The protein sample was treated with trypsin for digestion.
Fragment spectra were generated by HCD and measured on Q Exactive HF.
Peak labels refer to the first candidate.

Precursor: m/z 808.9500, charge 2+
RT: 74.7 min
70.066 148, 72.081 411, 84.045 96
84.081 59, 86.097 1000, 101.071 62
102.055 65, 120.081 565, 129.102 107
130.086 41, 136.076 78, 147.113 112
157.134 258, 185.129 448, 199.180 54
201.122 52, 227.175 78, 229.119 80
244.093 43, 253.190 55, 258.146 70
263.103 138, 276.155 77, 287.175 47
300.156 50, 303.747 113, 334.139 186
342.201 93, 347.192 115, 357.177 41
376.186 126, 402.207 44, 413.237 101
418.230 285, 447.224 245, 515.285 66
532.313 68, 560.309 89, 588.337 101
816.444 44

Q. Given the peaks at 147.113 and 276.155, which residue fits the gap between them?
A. With a residue mass of 129.043, glutamate (E) matches the gap of 129.042.

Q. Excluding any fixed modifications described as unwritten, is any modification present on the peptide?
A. No, nothing to report.

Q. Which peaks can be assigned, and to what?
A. 147.113 (y1 +K); 276.155 (y2 +E); 347.192 (y3 +A); 418.230 (y4 +A); 588.337 (y6 +GI); 816.444 (y8 +DL); 185.129 (b2 +LA); 447.224 (b4 +FD); 560.309 (b5 +L); 129.102 (y1-H2O); 130.086 (y1-NH3); 258.146 (y2-H2O); 157.134 (a2); 532.313 (a5); 199.180 (LL-CO internal); 201.122 (DL-CO internal); 227.175 (LL internal); 229.119 (DL internal); 244.093 (QD internal); 263.103 (FD internal); 334.139 (AFD internal); 342.201 (DLL internal); 357.177 (LQD internal); 376.186 (FDL internal); 84.045 (immonium E-H2O); 84.081 (immonium K-NH3); 86.097 (immonium L/I); 101.071 (immonium Q); 102.055 (immonium E); 120.081 (immonium F)

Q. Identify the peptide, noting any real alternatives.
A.
1. LAFDLLQDLGIAAEK, high

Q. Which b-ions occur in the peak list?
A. b2, b4 and b5.

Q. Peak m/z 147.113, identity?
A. m/z 147.113 is identified as y1, representing the last residue (K), charge 1+.

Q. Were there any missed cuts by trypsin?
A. None present.